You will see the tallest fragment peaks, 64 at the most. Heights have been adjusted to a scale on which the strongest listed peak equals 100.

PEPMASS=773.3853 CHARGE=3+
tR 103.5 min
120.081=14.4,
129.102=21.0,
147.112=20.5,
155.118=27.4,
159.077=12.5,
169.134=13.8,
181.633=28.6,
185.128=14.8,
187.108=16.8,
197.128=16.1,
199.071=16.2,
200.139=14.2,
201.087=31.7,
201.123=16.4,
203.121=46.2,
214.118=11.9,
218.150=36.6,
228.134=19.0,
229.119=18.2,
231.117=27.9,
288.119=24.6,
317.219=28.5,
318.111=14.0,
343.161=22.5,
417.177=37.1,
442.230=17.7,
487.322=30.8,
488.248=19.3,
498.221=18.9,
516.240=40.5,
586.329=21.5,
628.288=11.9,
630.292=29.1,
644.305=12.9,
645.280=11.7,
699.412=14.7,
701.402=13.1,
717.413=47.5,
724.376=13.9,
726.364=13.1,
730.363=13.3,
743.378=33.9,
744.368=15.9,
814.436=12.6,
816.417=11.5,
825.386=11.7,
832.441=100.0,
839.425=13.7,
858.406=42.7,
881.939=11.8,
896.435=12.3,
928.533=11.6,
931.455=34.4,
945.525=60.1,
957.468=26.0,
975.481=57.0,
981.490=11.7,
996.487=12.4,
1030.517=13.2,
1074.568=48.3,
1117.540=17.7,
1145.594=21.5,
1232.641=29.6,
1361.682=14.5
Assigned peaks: y1-H2O = 129.102, y1 = 147.112, int(SA) = 159.077, y2-H2O = 200.139, int(AE) = 201.087, y2-NH3 = 201.123, a2 = 203.121, int(VN) = 214.118, y2 = 218.150, int(NI) = 228.134, int(ID) = 229.119, b2 = 231.117, int(ESA) = 288.119, y3 = 317.219, int(MAD) = 318.111, int(NID) = 343.161, b4 = 417.177, int(DVNI) = 442.230, y5 = 487.322, b5 = 516.240, b6 = 630.292, y7-H2O = 699.412, y7 = 717.413, b7 = 743.378, y8-H2O = 814.436, y8 = 832.441, b8 = 858.406, y9 = 945.525, b9 = 957.468, y10 = 1074.568, y11 = 1145.594, y12 = 1232.641, y13 = 1361.682
Possible peptides:
1. VMADVNIDVESAEIDTEGLVAK: 99%
Formula: C98H164N24O38S
Calculated mass: 2317.1359 Da
Mass error: -0.8 ppm
Matched intensity: 65%
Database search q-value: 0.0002
Neutral mass: 2317.134 Da
Order not fixed by the main ion series: V1-M2, A3-D4, T16-E17, G18-L19

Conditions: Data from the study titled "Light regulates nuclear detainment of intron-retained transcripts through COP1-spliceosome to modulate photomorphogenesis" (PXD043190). Source species: Arabidopsis thaliana. The sample: genotype: DCS3 overexpression (HA tag); treatment: immunoprecipitation bait DCS3 (HA tag). The protease here was trypsin. Peptides were fragmented with HCD and the spectra were recorded on Orbitrap Fusion.